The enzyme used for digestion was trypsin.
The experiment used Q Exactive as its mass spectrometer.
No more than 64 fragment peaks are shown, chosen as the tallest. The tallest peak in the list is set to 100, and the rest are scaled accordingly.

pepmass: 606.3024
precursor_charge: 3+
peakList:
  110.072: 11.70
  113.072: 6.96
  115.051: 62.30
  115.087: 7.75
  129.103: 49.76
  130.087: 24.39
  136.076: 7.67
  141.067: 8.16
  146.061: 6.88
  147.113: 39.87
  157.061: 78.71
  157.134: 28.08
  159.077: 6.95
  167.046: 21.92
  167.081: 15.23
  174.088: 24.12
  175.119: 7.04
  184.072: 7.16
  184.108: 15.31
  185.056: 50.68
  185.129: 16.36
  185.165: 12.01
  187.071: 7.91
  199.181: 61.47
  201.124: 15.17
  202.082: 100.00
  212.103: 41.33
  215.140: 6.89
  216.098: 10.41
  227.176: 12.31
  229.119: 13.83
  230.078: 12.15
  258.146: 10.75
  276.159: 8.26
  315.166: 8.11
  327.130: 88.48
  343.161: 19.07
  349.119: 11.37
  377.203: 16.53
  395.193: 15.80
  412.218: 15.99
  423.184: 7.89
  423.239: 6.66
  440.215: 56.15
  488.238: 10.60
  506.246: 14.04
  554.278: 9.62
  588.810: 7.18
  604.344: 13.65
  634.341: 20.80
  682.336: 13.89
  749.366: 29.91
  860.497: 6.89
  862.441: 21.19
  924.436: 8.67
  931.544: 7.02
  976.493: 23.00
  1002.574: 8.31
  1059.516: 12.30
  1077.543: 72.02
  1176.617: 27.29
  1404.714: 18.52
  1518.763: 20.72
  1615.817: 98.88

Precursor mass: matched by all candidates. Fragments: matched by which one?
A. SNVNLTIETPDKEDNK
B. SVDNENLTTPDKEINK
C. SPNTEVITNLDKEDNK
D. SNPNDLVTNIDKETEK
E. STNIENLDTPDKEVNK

D, SNPNDLVTNIDKETEK. Compare the matched b and y ions: 3 for A, 1 for B, 3 for C, 13 for D and 1 for E.

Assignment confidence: confident
What each peak is: 147.113 y1; 377.203 y3; 506.246 y4; 634.341 y5; 749.366 y6; 976.493 y8; 1077.543 y9; 1176.617 y10; 588.810 y10^2+; 1404.714 y12; 1518.763 y13; 1615.817 y14; 202.082 b2; 129.103 y1-H2O; 130.087 y1-NH3; 258.146 y2-H2O; 488.238 y4-H2O; 184.072 b2-H2O; 185.056 b2-NH3; 174.088 a2; 184.108 int. NP-CO; 201.124 int. VT; 212.103 int. NP; 216.098 int. TN; 229.119 int. DL; 230.078 int. ND; 315.166 int. VTN; 327.130 int. PND; 343.161 int. NDL; 440.215 int. PNDL